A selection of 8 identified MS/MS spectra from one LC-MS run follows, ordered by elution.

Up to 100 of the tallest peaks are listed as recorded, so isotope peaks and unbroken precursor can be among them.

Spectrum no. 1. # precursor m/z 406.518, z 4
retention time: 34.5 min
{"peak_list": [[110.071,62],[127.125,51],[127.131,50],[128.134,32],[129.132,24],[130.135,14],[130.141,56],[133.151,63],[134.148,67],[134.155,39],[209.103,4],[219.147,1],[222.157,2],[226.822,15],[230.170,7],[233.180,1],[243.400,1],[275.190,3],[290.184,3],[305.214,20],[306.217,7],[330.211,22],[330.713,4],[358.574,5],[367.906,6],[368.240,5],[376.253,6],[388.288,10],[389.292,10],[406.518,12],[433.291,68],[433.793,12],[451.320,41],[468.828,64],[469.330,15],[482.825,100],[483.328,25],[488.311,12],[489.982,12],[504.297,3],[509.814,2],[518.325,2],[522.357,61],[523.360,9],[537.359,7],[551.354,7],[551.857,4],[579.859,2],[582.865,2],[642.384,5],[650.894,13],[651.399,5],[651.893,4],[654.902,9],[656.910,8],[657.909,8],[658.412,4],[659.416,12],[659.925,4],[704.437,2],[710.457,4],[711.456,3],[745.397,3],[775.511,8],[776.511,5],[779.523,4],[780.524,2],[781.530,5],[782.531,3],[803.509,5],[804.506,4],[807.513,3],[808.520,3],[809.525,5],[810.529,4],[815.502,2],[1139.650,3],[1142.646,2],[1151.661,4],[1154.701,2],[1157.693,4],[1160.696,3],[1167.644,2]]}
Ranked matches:
#1 [+304.2071]-AK[+304.2071]GVHAK[+304.2071]	0.99
Assigned peaks: 451.320: y1+, 522.357: y2+, 659.416: y3+, 330.211: y3++, 815.502: y5+, 376.253: b1+, 433.291: b3++, 482.825: b4++, 551.354: b5++, 367.906: b5+++, 642.384: y3-NH3+, 406.518: p++++, 209.103: int HA, 110.071: Imm-H, 305.214: cleaved tag, 127.125: reporter ion, 127.131: reporter ion, 128.134: reporter ion, 129.132: reporter ion, 130.135: reporter ion, 130.141: reporter ion, 133.151: reporter ion, 134.148: reporter ion, 134.155: reporter ion, 306.217: cleaved tag iso1, 330.713: y3++ iso1, 368.240: b5+++ iso1, 433.793: b3++ iso1, 483.328: b4++ iso1, 523.360: y2+ iso1, 551.857: b5++ iso1

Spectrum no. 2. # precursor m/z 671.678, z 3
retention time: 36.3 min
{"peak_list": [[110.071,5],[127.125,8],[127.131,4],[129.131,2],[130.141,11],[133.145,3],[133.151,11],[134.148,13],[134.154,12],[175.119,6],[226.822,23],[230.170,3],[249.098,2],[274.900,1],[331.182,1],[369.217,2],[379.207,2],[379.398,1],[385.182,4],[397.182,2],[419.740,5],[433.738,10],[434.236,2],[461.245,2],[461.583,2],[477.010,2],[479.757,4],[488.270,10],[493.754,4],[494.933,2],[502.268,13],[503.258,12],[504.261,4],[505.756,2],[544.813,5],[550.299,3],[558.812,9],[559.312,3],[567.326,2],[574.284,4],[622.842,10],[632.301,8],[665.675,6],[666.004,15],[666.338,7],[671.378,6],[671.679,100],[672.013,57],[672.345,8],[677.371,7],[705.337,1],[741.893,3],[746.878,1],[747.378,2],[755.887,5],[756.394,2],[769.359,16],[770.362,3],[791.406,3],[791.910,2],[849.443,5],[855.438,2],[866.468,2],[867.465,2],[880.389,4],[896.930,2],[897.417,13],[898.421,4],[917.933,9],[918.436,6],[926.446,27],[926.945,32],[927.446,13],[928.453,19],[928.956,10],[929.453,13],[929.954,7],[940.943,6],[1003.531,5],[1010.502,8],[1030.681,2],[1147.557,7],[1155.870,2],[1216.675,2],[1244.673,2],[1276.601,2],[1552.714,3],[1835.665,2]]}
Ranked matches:
#1 [+304.2071]-RFEEHLQHEAQER	0.99
Assigned peaks: 175.119: y1+, 503.258: y4+, 632.301: y5+, 769.359: y6+, 385.182: y6++, 897.417: y7+, 1010.502: y8+, 505.756: y8++, 1147.557: y9+, 574.284: y9++, 1276.601: y10+, 1552.714: y12+, 369.217: b3++, 866.468: b4+, 433.738: b4++, 1003.531: b5+, 502.268: b5++, 558.812: b6++, 1244.673: b7+, 622.842: b7++, 755.887: b9++, 791.406: b10++, 855.438: b11++, 880.389: y7-NH3+, 849.443: b4-NH3+, 493.754: b5-NH3++, 550.299: b6-NH3++, 746.878: b9-H2O++, 747.378: b9-NH3++, 1216.675: a7+, 665.675: p-H2O+++, 666.004: p-NH3+++, 671.679: p+++, 379.207: int HLQ, 110.071: Imm-H, 127.125: reporter ion, 127.131: reporter ion, 129.131: reporter ion, 130.141: reporter ion, 133.145: reporter ion, 133.151: reporter ion, 134.148: reporter ion, 134.154: reporter ion, 434.236: b4++ iso1, 504.261: y4+ iso1, 559.312: b6++ iso1, 666.338: p-NH3+++ iso1, 672.013: p+++ iso1, 672.345: p+++ iso2, 756.394: b9++ iso1, 770.362: y6+ iso1, 791.910: b10++ iso1, 867.465: b4+ iso1, 898.421: y7+ iso1

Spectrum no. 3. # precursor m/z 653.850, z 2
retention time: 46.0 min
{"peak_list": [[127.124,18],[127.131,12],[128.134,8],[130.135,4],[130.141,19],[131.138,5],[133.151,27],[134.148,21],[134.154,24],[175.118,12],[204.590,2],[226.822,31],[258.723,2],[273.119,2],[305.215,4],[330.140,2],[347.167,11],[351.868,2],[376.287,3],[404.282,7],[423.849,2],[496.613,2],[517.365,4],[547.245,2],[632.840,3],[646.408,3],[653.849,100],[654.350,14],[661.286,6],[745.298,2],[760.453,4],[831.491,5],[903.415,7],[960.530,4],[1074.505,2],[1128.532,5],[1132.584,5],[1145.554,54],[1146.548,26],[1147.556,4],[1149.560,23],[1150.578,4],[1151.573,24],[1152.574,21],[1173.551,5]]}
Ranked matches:
#1 [+304.2071]-VLENAEGDR	0.99
Assigned peaks: 175.118: y1+, 347.167: y3+, 547.245: y5+, 661.286: y6+, 903.415: y8+, 404.282: b1+, 517.365: b2+, 646.408: b3+, 760.453: b4+, 831.491: b5+, 960.530: b6+, 1132.584: b8+, 273.119: y2-NH3+, 330.140: y3-NH3+, 376.287: a1+, 653.849: p++, 305.215: cleaved tag, 127.124: reporter ion, 127.131: reporter ion, 128.134: reporter ion, 130.135: reporter ion, 130.141: reporter ion, 131.138: reporter ion, 133.151: reporter ion, 134.148: reporter ion, 134.154: reporter ion, 654.350: p++ iso1

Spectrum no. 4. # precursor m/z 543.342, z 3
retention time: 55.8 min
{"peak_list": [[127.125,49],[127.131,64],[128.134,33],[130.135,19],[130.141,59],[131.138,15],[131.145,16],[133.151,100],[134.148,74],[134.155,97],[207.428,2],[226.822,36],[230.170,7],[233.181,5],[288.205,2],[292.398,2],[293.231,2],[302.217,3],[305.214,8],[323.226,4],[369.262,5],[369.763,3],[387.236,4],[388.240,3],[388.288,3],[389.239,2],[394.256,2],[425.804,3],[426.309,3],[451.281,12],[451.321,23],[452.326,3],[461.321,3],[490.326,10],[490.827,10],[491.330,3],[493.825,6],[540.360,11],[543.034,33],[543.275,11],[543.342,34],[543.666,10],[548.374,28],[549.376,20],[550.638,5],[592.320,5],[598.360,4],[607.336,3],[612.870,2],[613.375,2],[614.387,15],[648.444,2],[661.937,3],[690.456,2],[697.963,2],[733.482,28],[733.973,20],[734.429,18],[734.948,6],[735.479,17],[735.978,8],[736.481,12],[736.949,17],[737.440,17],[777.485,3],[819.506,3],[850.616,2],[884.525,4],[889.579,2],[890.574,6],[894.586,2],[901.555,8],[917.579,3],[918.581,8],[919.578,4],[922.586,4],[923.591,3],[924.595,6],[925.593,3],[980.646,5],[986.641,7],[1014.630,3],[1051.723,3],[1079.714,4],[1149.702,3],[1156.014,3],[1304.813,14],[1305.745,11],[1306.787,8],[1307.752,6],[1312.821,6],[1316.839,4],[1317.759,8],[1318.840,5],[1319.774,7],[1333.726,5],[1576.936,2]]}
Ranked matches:
#1 [+304.2071]-RGIVGNIYK[+304.2071]	0.90
Assigned peaks: 451.321: y1+, 614.387: y2+, 461.321: b1+, 394.256: b5++, 901.555: b6+, 451.281: b6++, 1014.630: b7+, 884.525: b6-NH3+, 986.641: a7+, 543.342: p+++, 305.214: cleaved tag, 127.125: reporter ion, 127.131: reporter ion, 128.134: reporter ion, 130.135: reporter ion, 130.141: reporter ion, 131.138: reporter ion, 131.145: reporter ion, 133.151: reporter ion, 134.148: reporter ion, 134.155: reporter ion, 452.326: y1+ iso1

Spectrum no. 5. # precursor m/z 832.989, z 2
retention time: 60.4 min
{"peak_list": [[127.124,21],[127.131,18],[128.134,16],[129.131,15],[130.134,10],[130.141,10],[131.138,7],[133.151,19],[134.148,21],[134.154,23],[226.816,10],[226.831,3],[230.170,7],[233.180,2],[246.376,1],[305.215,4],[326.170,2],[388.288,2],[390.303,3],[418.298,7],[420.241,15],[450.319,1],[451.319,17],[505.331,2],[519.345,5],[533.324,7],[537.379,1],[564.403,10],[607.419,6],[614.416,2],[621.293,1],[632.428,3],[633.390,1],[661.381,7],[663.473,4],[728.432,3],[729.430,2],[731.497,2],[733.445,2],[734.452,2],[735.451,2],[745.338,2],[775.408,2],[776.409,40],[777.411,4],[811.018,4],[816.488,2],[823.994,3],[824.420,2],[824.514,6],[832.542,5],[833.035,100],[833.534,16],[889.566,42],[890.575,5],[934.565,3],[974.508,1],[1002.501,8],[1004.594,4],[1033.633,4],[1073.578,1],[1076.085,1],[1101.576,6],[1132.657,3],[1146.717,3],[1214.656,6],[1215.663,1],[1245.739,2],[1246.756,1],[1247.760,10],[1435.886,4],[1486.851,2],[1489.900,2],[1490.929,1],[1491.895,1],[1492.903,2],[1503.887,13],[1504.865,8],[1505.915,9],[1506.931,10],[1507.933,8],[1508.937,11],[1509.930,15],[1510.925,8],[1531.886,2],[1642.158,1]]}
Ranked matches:
#1 [+304.2071]-DIQDPEVIK[+304.2071]	0.99
Assigned peaks: 451.319: y1+, 564.403: y2+, 663.473: y3+, 889.566: y5+, 1004.594: y6+, 1132.657: y7+, 1245.739: y8+, 420.241: b1+, 533.324: b2+, 661.381: b3+, 776.409: b4+, 1002.501: b6+, 1101.576: b7+, 1214.656: b8+, 505.331: a2+, 633.390: a3+, 974.508: a6+, 1073.578: a7+, 326.170: int PEV, 305.215: cleaved tag, 127.124: reporter ion, 127.131: reporter ion, 128.134: reporter ion, 129.131: reporter ion, 130.134: reporter ion, 130.141: reporter ion, 131.138: reporter ion, 133.151: reporter ion, 134.148: reporter ion, 134.154: reporter ion, 777.411: b4+ iso1, 890.575: y5+ iso1, 1215.663: b8+ iso1

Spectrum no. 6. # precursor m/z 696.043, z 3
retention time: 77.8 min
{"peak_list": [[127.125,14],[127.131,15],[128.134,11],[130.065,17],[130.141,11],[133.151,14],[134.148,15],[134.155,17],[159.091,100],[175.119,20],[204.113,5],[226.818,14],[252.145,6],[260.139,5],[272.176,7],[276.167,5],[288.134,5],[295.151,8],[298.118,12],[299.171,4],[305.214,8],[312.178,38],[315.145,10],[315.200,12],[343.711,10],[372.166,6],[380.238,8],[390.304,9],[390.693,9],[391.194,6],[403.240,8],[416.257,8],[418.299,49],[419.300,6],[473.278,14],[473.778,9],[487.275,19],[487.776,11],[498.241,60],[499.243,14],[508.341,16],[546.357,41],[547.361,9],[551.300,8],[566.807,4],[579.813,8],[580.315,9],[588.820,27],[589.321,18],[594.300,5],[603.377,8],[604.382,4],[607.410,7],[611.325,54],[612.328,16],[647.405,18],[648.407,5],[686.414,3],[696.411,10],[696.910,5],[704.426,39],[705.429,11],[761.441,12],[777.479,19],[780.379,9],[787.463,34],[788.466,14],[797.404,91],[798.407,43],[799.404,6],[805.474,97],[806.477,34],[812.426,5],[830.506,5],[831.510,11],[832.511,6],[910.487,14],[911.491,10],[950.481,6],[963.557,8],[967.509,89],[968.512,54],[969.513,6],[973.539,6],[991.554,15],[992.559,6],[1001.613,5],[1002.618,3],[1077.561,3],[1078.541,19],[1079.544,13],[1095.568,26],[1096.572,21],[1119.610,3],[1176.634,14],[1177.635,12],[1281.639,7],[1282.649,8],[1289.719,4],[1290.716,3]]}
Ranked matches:
#1 [+304.2071]-IQTGTWQGIWLGEHR	0.99
Assigned peaks: 175.119: y1+, 312.178: y2+, 498.241: y4+, 611.325: y5+, 797.404: y6+, 910.487: y7+, 967.509: y8+, 1095.568: y9+, 1281.639: y10+, 418.299: b1+, 546.357: b2+, 647.405: b3+, 704.426: b4+, 805.474: b5+, 991.554: b6+, 1119.610: b7+, 1176.634: b8+, 1289.719: b9+, 295.151: y2-NH3+, 594.300: y5-NH3+, 780.379: y6-NH3+, 390.693: y6-NH3++, 950.481: y8-NH3+, 1077.561: y9-H2O+, 1078.541: y9-NH3+, 686.414: b4-H2O+, 787.463: b5-H2O+, 973.539: b6-H2O+, 390.304: a1+, 777.479: a5+, 963.557: a6+, 260.139: int TW-CO, 288.134: int TW, 299.171: int QGI, 315.145: int WQ, 372.166: int WQG, 159.091: Imm-W, 305.214: cleaved tag, 127.125: reporter ion, 127.131: reporter ion, 128.134: reporter ion, 130.141: reporter ion, 133.151: reporter ion, 134.148: reporter ion, 134.155: reporter ion, 391.194: y6-NH3++ iso1, 419.300: b1+ iso1, 499.243: y4+ iso1, 547.361: b2+ iso1, 612.328: y5+ iso1, 648.407: b3+ iso1, 705.429: b4+ iso1, 788.466: b5-H2O+ iso1, 798.407: y6+ iso1, 799.404: y6+ iso2, 806.477: b5+ iso1, 911.491: y7+ iso1, 968.512: y8+ iso1, 969.513: y8+ iso2, 992.559: b6+ iso1, 1079.544: y9-NH3+ iso1, 1096.572: y9+ iso1, 1177.635: b8+ iso1, 1282.649: y10+ iso1, 1290.716: b9+ iso1

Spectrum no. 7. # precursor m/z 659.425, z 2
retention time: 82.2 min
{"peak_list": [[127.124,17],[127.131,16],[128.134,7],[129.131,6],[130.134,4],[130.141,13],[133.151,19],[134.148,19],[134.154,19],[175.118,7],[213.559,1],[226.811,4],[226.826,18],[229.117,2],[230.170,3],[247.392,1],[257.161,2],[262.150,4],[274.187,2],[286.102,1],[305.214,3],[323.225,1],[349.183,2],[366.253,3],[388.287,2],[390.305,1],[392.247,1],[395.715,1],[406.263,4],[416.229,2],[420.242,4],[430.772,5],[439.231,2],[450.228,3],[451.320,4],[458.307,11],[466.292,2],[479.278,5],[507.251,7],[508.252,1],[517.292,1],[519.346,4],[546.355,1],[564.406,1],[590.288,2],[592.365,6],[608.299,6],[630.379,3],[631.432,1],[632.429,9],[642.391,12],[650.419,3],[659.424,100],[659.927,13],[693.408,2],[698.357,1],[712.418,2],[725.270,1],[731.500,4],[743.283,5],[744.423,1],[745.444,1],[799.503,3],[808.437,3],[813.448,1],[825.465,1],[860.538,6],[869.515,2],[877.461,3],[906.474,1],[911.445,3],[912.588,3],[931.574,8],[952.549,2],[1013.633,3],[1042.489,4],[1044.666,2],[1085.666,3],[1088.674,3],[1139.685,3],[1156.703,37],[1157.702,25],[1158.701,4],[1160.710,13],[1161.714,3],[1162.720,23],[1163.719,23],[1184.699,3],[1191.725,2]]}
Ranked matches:
#1 [+304.2071]-TLIVEAIVR	0.99
Assigned peaks: 175.118: y1+, 274.187: y2+, 458.307: y4+, 799.503: y7+, 912.588: y8+, 406.263: b1+, 519.346: b2+, 632.429: b3+, 731.500: b4+, 860.538: b5+, 931.574: b6+, 1044.666: b7+, 257.161: y2-NH3+, 650.419: p-H2O++, 659.424: p++, 305.214: cleaved tag, 127.124: reporter ion, 127.131: reporter ion, 128.134: reporter ion, 129.131: reporter ion, 130.134: reporter ion, 130.141: reporter ion, 133.151: reporter ion, 134.148: reporter ion, 134.154: reporter ion, 659.927: p++ iso1
Probable second peptide in the scan: [+304.2071]-DPLNSMM[+15.9949]NIPAVLSR [z=3] - 262.150: y2+, 517.292: b2+, 630.379: b3+, 642.391: y6+, 744.423: b4+, 869.515: y8+

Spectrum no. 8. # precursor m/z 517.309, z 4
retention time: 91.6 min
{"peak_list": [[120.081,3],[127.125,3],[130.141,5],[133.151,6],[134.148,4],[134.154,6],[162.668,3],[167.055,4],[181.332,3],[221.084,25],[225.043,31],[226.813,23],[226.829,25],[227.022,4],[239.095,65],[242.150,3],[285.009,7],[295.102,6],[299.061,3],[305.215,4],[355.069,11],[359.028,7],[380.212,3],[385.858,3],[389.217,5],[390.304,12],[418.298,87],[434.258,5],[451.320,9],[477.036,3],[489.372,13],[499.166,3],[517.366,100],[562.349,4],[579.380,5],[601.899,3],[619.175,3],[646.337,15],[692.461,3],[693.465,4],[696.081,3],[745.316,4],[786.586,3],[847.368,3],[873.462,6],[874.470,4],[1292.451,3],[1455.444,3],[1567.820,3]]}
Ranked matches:
#1 [+304.2071]-EPDLNLLQFLQK[+304.2071]	0.90
Assigned peaks: 451.320: y1+, 579.380: y2+, 692.461: y3+, 434.258: b1+, 646.337: b3+, 873.462: b5+, 562.349: y2-NH3+, 120.081: Imm-F, 305.215: cleaved tag, 127.125: reporter ion, 130.141: reporter ion, 133.151: reporter ion, 134.148: reporter ion, 134.154: reporter ion, 874.470: b5+ iso1

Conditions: Protease used: trypsin. Acquisition instrument: Orbitrap Fusion Lumos.